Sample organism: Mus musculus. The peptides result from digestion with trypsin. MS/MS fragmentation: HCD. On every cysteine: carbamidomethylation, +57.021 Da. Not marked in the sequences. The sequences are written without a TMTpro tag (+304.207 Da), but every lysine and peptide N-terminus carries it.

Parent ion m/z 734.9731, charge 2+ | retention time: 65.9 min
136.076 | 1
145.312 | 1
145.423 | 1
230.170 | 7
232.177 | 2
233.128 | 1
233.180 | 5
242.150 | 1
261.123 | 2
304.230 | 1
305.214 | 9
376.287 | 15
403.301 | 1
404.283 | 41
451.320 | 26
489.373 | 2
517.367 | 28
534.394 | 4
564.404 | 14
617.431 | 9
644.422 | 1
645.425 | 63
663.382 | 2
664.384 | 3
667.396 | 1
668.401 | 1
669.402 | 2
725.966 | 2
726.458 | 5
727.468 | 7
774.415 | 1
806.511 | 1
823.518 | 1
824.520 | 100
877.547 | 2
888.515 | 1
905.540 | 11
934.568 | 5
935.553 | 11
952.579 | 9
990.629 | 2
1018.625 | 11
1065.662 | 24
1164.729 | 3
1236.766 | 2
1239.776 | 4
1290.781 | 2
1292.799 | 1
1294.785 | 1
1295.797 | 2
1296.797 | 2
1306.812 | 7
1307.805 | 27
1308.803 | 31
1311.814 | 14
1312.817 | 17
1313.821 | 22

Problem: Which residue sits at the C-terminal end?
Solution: Lysine, written K.

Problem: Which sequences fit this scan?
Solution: VLQPYLK
ID confidence: firm, 99%
Other possibilities: nothing close

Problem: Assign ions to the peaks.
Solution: imm(Y) = 136.08; PY-CO internal = 233.13; LQ internal = 242.15; PY internal = 261.12; cleaved tag = 305.21; a1 = 376.29; b1 = 404.28; y1 = 451.32; a2 = 489.37; b2 = 517.37; y2 = 564.40; a3 = 617.43; b3 = 645.43; p-H2O++ = 725.97; p-NH3++ = 726.46; y3 = 727.47; y4-H2O = 806.51; y4 = 824.52; a5 = 877.55; b5-NH3 = 888.52; b5 = 905.54; y5-NH3 = 935.55; y5 = 952.58; a6 = 990.63; b6 = 1018.63; y6 = 1065.66

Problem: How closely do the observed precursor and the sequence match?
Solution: Calculated m/z: 734.9728; error: +0.4 ppm.

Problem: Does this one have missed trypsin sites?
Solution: Missed cleavages: none.

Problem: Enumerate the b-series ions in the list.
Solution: b1, b2, b3, b5 and b6.